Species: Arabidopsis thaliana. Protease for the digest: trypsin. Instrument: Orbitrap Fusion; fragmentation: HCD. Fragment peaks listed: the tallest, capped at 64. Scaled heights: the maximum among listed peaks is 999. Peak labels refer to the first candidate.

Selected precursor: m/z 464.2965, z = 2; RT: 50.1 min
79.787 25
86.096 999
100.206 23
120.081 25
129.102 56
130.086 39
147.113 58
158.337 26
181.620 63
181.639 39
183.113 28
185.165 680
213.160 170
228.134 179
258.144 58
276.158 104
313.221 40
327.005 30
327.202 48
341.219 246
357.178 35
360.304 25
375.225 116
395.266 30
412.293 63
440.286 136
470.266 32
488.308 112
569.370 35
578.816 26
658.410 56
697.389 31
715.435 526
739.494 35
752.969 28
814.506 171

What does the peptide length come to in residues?
The peptide is 9 residues long.

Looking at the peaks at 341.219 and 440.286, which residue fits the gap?
A difference of 99.067 is observed; it matches valine (V), residue mass 99.068.

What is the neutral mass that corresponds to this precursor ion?
It is 926.578 Da, since (m/z − 1.00728) × 2 gives that value.

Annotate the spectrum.
86.096: imm. L/I, 185.165: a2, 715.435: y7, 341.219: b4, 228.134: int(VGA), 814.506: y8, 213.160: b2, 440.286: b5, 375.225: y3, 488.308: y4, 276.158: y2, 412.293: a5, 258.144: y2-H2O, 147.113: y1, 129.102: y1-H2O, 658.410: y6, 327.202: int(VGAV), 313.221: a4, 130.086: y1-NH3, 569.370: y5-H2O

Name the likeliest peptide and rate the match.
IVGAVLVEK, 99%

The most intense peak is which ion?
At m/z 86.096 the ion is imm. L/I, which denotes the immonium ion of leucine or isoleucine.

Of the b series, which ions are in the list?
b2, b4 and b5.

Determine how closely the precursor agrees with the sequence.
Calculated m/z: 464.2973; error: -1.7 ppm.

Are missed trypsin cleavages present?
The peptide contains none.